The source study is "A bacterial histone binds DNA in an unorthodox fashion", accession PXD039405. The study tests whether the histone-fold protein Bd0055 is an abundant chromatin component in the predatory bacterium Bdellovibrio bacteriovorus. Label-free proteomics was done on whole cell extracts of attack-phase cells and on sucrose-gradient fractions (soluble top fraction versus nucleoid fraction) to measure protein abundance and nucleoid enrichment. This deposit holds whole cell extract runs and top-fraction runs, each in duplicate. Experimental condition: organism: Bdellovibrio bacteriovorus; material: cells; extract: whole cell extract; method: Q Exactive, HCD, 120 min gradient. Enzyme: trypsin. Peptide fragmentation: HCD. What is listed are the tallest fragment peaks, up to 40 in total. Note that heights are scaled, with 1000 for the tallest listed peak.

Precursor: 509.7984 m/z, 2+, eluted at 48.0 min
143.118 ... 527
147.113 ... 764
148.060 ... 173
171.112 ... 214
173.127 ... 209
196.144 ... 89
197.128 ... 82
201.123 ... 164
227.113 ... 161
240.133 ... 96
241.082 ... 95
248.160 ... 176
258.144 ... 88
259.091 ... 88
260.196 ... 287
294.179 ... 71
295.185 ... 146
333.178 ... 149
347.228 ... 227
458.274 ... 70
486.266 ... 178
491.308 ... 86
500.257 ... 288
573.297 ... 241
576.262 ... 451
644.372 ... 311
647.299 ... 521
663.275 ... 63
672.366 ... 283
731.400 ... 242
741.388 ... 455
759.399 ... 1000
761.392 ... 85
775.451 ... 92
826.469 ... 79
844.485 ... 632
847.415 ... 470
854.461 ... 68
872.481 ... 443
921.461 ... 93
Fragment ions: 147.113 -> y1 | 260.196 -> y2 | 347.228 -> y3 | 775.451 -> y7 | 486.266 -> b4 | 573.297 -> b5 | 672.366 -> b6 | 759.399 -> b7 | 872.481 -> b8 | 227.113 -> b2-17 | 741.388 -> b7-18 | 458.274 -> a4 | 644.372 -> a6 | 731.400 -> a7 | 844.485 -> a8 | 173.127 -> int. SL-28 | 201.123 -> int. SL
Assignment: SRIESVSLK
Confidence in the match: 0.99
Formula: C43H79N13O15; Calculated monoisotopic mass: 1017.5819 Da; Precursor error: +0.4 ppm; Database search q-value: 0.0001; Source protein: EF-hand domain-containing protein (B9G79_05675, A0A1Z3N6J7); Taxon: Bdellovibrio bacteriovorus